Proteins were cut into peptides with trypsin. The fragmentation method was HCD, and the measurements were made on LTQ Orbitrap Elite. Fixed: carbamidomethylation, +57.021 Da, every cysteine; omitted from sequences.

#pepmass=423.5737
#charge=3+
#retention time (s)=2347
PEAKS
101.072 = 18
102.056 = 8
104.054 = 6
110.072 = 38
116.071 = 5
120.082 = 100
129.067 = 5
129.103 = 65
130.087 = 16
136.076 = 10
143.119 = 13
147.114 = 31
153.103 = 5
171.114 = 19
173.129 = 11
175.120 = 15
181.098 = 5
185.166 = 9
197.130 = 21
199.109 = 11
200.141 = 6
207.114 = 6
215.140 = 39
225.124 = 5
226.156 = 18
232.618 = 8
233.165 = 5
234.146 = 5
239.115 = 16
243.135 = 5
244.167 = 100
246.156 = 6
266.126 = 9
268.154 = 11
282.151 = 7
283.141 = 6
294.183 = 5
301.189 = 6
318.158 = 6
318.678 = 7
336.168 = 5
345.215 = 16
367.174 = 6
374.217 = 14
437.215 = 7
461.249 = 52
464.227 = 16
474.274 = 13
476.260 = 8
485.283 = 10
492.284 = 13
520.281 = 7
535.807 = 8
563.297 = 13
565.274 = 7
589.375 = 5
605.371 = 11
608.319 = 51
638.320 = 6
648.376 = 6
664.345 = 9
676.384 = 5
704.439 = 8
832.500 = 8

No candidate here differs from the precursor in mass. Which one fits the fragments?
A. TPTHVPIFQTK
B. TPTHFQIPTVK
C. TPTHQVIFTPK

The answer is C. Count the b and y ions that match: 6 for A, 6 for B and 14 for C.

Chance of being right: 99%
Ions assigned:
120.082 → imm F
244.167 → y2
129.103 → y1-H2O
110.072 → imm H
147.114 → y1
171.114 → a2
226.156 → y2-H2O
101.072 → imm Q
464.227 → int(PTHQ)
239.115 → int(TH)
130.087 → y1-NH3
345.215 → y3
474.274 → y4-H2O
563.297 → int(PTHQV)
492.284 → y4
605.371 → y5
199.109 → b2
485.283 → y8(2+)
266.126 → int(HQ)
664.345 → b6
704.439 → y6
535.807 → y9(2+)
832.500 → y7
565.274 → b5
437.215 → b4
283.141 → b5(2+)
318.158 → int(PTH-H2O)
367.174 → int(THQ)
336.168 → int(PTH)
294.183 → y5-H2O(2+)
181.098 → b2-H2O
676.384 → int(PTHQVI)